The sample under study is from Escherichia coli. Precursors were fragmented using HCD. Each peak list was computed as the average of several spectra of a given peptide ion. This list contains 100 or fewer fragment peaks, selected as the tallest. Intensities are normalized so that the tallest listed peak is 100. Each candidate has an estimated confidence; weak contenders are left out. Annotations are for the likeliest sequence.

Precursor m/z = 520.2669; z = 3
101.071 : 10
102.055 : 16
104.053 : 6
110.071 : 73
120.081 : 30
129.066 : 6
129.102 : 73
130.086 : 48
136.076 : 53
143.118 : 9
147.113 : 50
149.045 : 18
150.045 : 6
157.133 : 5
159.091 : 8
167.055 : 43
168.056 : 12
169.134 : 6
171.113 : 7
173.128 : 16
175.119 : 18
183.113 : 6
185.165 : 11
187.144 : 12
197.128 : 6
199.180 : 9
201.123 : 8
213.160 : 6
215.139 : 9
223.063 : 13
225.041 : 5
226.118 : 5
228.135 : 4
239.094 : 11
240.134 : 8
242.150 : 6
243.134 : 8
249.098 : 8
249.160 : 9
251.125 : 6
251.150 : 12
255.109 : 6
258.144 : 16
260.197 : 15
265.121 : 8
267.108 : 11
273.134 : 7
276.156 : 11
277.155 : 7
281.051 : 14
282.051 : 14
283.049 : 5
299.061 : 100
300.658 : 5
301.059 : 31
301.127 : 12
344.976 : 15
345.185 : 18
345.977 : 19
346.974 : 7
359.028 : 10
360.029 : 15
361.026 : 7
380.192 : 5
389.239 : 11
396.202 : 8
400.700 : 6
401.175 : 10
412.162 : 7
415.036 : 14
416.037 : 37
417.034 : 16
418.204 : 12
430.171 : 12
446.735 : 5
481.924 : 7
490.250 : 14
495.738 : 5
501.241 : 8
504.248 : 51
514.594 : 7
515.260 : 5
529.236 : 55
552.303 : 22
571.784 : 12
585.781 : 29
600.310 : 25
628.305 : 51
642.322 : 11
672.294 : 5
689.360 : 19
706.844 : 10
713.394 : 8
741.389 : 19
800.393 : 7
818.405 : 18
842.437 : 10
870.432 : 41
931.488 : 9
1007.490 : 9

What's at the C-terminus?
K (lysine).

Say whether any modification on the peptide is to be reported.
No modifications to list.

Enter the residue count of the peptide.
12 residues in total.

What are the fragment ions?
y1 147.113 | y2 276.156 | y3 389.239 | y4 552.303 | y5 689.360 | y5++ 345.185 | y6 818.405 | y7 931.488 | y11+++ 481.924 | b3 401.175 | b4 529.236 | b4++ 265.121 | b5 628.305 | b6 741.389 | b7 870.432 | b8 1007.490 | b8++ 504.248 | b9++ 585.781 | b10++ 642.322 | b11++ 706.844 | y1-H2O 129.102 | y1-NH3 130.086 | y2-H2O 258.144 | y6-H2O 800.393 | y6-H2O++ 400.700 | b2-NH3 255.109 | b8-NH3++ 495.738 | a4 501.241 | a5 600.310 | a6 713.394 | a7 842.437 | parent-NH3+++ 514.594 | VL-CO internal 185.165 | VL internal 213.160 | LE-CO internal 215.139 | QV internal 228.135 | LE internal 243.134 | EH-H2O internal 249.098 | YL-CO internal 249.160 | EH internal 267.108 | HY-CO internal 273.134 | YL internal 277.155 | HY internal 301.127 | LEH internal 380.192 | EHY-H2O internal 412.162 | EHY internal 430.171 | imm Q 101.071 | imm E 102.055 | imm H 110.071 | imm Y 136.076

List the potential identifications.
DREQVLEHYLEK
Estimated confidence: 99%